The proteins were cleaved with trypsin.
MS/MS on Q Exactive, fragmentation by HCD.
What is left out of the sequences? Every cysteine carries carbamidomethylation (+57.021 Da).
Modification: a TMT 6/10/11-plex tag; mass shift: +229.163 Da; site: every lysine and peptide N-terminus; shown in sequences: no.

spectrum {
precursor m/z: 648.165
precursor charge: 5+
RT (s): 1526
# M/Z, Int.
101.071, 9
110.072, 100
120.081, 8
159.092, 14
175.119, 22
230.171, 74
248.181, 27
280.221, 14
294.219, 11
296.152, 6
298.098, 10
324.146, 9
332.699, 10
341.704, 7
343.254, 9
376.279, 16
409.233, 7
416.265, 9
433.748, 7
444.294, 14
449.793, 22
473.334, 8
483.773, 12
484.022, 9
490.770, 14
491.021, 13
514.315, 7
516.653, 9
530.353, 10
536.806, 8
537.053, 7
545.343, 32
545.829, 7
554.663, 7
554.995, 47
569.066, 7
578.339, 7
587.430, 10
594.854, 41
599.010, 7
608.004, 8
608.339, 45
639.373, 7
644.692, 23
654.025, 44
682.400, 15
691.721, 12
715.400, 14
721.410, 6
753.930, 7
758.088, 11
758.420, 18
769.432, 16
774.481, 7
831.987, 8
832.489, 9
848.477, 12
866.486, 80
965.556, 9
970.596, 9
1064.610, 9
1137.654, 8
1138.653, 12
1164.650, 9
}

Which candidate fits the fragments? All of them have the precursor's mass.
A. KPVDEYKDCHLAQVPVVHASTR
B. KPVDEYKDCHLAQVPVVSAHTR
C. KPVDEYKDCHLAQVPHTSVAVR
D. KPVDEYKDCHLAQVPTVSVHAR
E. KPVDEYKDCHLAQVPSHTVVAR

Choice E, KPVDEYKDCHLAQVPSHTVVAR. The number of matched b and y ions is 20 for A, 20 for B, 21 for C, 20 for D and 24 for E.

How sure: 99%
Ions assigned: 110.072 -> immonium H; 866.486 -> y8; 230.171 -> whole tag; 554.995 -> b8+++; 608.339 -> b9+++; 654.025 -> b10+++; 545.343 -> y5; 449.793 -> b4++; 175.119 -> y1; 758.420 -> b13+++ isotope; 769.432 -> y7; 682.400 -> y6; 444.294 -> y4; 715.400 -> b12+++; 848.477 -> y8-H2O; 691.721 -> b11+++; 294.219 -> b1++; 758.088 -> b13+++; 587.430 -> b1; 298.098 -> internal CH; 332.699 -> y6-H2O++; 832.489 -> b8++ isotope; 516.653 -> b7+++; 965.556 -> y9; 1164.650 -> y11; 101.071 -> immonium Q; 831.987 -> b8++; 639.373 -> y12++; 341.704 -> y6++; 514.315 -> b5++; 774.481 -> b7++; 433.748 -> y8++